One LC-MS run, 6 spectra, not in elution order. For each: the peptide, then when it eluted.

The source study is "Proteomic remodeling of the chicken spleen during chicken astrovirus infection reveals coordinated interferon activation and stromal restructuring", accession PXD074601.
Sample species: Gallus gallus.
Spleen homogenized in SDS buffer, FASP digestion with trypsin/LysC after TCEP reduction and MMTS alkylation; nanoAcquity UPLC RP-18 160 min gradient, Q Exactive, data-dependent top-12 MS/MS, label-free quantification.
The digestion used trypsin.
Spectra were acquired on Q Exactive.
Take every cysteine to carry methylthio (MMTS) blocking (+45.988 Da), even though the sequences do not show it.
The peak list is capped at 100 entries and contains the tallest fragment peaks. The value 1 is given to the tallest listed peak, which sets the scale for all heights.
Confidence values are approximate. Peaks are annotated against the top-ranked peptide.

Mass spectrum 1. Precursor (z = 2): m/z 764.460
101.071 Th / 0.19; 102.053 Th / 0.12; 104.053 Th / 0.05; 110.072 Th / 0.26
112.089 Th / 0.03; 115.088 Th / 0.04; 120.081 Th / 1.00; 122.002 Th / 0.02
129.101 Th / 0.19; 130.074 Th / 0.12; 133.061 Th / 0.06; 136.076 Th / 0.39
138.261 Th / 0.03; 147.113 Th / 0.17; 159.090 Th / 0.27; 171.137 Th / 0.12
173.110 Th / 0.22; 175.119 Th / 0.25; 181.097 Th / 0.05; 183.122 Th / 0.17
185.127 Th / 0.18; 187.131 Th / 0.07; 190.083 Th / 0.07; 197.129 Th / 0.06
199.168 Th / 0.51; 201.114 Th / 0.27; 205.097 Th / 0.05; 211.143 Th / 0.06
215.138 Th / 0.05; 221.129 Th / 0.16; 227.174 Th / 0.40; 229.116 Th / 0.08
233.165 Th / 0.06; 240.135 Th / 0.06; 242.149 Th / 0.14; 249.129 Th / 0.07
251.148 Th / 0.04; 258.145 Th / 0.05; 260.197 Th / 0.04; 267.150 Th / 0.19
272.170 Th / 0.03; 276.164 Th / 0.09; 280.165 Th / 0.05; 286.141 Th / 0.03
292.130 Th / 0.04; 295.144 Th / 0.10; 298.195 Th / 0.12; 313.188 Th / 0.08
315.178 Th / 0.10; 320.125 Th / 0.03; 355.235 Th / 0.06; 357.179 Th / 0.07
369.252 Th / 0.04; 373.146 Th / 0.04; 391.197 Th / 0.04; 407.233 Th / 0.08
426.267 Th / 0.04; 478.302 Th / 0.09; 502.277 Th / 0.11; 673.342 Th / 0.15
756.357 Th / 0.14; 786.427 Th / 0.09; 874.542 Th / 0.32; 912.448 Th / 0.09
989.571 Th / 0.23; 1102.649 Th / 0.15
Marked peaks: y1 +K = 147.113, y2 +L = 260.197, y4 +AF = 478.302, y8 = 874.542, y9 +D = 989.571, y10 +L = 1102.649, b2 +LL = 227.174, b4 +AQ = 426.267, y1-18 = 129.101, int(LAQ) = 313.188, int(QLD) = 357.179, Imm-Q = 101.071, Imm-F = 120.081
Call: LLAQLDPSLVAFLK
How sure: confident, 99%
Recorded at 156.2 min

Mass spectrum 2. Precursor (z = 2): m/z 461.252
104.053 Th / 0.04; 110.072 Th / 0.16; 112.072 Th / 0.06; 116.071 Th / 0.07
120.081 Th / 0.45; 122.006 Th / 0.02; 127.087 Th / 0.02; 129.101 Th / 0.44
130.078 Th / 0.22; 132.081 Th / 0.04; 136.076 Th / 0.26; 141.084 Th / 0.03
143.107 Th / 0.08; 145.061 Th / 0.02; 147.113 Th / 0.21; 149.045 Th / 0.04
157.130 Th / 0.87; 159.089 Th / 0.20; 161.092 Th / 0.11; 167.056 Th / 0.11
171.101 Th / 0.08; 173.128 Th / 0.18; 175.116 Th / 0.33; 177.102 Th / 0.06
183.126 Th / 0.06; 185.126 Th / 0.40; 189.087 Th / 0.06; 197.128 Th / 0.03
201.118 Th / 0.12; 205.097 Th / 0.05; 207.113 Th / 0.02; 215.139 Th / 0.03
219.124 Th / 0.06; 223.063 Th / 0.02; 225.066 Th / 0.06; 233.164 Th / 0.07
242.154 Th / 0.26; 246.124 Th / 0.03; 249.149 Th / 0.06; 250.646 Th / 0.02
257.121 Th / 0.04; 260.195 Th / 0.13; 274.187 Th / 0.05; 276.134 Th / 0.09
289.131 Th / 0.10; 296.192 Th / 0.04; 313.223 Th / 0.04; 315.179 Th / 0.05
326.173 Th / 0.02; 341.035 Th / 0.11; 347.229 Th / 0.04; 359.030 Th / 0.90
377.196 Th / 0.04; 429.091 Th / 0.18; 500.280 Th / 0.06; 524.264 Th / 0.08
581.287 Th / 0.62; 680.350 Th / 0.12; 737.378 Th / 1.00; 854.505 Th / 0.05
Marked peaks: y1 +R = 175.116, y3 +AM = 377.196, y4 +F = 524.264, y5 +G = 581.287, y6 +V = 680.350, y7 +G = 737.378, b2 +AL = 185.126, b3 +G = 242.154, y2-17 = 289.131, int(GFA) = 276.134, Imm-M = 104.053, Imm-F = 120.081
Call: ALGVGFAMR
How sure: confident, 99%
Recorded at 82.3 min

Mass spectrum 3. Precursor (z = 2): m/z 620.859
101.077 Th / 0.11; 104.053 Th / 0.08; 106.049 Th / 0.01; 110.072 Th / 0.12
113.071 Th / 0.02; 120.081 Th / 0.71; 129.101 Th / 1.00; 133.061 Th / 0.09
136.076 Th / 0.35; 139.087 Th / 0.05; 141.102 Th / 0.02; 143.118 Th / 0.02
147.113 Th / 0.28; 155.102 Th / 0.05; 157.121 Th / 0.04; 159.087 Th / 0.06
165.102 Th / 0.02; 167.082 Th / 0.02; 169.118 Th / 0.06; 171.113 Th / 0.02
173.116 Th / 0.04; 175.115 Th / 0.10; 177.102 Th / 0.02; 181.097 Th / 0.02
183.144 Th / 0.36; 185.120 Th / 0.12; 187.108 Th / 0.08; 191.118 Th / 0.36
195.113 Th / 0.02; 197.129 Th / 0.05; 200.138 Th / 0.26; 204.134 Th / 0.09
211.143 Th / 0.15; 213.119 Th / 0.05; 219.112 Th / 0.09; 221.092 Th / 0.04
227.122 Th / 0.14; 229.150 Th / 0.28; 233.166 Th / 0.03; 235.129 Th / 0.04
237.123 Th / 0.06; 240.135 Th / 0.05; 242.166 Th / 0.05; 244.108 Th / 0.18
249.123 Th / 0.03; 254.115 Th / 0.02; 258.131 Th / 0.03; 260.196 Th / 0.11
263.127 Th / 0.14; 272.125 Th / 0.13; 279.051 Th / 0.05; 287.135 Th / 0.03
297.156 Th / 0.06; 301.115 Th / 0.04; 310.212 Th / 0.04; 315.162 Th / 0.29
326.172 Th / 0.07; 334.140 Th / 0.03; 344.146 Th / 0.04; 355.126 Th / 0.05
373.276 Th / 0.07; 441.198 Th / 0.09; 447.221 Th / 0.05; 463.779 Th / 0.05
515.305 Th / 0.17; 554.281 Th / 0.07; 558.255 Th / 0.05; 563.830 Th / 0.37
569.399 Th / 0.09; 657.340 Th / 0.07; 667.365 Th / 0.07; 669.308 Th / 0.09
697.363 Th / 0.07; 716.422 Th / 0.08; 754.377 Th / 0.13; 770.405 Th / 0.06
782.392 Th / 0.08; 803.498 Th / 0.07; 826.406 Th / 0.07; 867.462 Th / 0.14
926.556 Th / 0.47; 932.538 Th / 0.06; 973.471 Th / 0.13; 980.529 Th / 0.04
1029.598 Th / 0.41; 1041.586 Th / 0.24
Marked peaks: y1 +K = 147.113, y2 +L = 260.196, y3 +L = 373.276, y6 +DDL = 716.422, y8 +PL = 926.556, y8^2 = 463.779, y9 +D = 1041.586, b2 +AK = 200.138, b3 +D = 315.162, y1-18 = 129.101, b3-18 = 297.156
Call: AKDPLDDLLLK
How sure: confident, 98%
Recorded at 110.0 min

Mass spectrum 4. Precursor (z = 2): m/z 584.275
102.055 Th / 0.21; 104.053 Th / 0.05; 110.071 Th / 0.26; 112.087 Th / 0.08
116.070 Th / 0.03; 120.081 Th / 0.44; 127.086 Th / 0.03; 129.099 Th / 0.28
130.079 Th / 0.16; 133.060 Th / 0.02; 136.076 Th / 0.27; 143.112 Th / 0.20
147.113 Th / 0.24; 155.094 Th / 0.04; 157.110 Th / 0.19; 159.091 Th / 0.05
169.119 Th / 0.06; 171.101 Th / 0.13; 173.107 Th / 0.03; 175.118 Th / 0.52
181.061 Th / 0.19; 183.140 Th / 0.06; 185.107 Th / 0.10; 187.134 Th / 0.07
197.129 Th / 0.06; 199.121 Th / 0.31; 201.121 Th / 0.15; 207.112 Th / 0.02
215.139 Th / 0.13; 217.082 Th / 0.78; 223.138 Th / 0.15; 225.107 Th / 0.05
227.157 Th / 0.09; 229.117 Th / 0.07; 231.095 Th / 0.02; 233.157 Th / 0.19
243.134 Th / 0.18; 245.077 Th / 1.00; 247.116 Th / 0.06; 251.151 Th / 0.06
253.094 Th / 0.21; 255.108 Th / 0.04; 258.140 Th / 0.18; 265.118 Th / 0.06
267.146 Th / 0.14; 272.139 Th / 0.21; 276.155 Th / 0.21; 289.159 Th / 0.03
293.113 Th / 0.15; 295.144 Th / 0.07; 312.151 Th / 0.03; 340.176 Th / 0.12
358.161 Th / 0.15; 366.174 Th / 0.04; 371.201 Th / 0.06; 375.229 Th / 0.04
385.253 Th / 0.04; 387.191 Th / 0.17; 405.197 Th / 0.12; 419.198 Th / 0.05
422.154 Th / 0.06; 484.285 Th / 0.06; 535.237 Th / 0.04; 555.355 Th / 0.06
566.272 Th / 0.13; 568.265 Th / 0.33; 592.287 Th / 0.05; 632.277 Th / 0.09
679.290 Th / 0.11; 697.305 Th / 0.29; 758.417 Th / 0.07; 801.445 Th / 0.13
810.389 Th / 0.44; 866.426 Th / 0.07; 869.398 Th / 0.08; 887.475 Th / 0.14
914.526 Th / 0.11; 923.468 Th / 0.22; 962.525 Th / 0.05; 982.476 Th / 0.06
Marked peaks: y1 +K = 147.113, y2 +E = 276.155, y3 +E = 405.197, y4 +Y = 568.265, y5 +E = 697.305, y6 +L = 810.389, y7 +L = 923.468, b2 +DE = 245.077, b3 +L = 358.161, y3-18 = 387.191, y5-18 = 679.290, a2 = 217.082, int(EYE) = 422.154, int(LEYE) = 535.237, Imm-E = 102.055, Imm-Y = 136.076
Call: DELLEYEEK
How sure: confident, 99%
Recorded at 66.5 min

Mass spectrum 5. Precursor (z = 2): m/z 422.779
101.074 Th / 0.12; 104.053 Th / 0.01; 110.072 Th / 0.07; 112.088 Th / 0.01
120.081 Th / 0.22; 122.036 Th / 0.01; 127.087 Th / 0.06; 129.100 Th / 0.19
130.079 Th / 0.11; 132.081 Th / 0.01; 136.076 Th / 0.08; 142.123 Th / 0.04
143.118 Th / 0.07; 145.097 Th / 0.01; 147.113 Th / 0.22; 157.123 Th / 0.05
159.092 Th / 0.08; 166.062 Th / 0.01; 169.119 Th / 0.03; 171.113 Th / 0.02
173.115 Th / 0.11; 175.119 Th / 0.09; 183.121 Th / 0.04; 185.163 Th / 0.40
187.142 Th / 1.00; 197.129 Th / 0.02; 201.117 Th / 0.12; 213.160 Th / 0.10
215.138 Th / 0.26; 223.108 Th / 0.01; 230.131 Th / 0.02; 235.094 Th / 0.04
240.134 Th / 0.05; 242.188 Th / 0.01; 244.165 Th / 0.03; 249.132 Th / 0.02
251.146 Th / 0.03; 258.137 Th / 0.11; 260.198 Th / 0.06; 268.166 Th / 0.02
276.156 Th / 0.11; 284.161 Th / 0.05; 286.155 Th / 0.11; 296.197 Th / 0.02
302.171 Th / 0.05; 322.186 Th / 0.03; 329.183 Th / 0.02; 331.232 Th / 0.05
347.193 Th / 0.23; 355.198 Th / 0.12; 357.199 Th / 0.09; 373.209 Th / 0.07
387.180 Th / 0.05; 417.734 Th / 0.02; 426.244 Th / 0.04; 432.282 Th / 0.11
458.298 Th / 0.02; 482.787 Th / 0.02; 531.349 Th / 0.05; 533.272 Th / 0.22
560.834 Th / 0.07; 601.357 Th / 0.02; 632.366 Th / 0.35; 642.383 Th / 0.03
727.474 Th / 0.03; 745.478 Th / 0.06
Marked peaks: y1 +K = 147.113, y2 +I = 260.198, y3 +A = 331.232, y4 +T = 432.282, y5 +V = 531.349, y7 +LT = 745.478, b2 +VL = 213.160, y2-18 = 242.188, y7-18 = 727.474, b3-18 = 296.197, a2 = 185.163
Call: VLTVTAIK
How sure: confident, 98%
Recorded at 59.3 min

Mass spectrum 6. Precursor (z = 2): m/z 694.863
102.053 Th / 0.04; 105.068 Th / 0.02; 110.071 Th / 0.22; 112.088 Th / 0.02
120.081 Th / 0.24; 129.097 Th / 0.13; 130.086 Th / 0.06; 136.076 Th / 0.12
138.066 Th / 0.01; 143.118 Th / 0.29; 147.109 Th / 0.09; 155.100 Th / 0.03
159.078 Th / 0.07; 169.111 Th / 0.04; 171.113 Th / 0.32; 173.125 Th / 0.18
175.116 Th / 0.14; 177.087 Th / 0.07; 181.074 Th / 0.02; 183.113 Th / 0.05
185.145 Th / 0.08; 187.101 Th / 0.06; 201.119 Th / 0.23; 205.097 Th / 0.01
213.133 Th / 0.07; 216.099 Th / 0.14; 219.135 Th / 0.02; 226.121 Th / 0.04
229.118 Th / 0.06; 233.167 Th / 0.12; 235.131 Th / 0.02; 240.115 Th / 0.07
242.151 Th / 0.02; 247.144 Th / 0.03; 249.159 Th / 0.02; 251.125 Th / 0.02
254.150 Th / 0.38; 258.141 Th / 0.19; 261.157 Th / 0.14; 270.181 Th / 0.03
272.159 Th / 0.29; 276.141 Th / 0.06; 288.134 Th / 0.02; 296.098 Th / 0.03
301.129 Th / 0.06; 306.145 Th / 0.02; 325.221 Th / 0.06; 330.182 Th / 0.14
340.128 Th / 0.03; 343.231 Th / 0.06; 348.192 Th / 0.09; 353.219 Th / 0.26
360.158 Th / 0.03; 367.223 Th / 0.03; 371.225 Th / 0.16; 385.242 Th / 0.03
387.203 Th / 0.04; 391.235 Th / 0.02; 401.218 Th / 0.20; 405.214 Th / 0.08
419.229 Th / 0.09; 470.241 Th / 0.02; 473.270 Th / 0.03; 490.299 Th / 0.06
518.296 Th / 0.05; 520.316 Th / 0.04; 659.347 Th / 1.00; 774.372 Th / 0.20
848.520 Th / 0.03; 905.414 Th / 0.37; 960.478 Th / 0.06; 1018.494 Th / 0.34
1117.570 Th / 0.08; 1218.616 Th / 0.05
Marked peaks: y1 +R = 175.116, y6 = 659.347, y6^2 = 330.182, y7 +D = 774.372, y8 +M = 905.414, y9 +I = 1018.494, y10 +V = 1117.570, y11 +T = 1218.616, b2 +AV = 171.113, b3 +T = 272.159, b4 +V = 371.225, y3-17 = 387.203, b3-18 = 254.150, b4-18 = 353.219, a2 = 143.118, a4 = 343.231, int(IMD) = 360.158, Imm-R-17 = 112.088
Call: AVTVIMDPASTQR
How sure: confident, 99%
Recorded at 69.4 min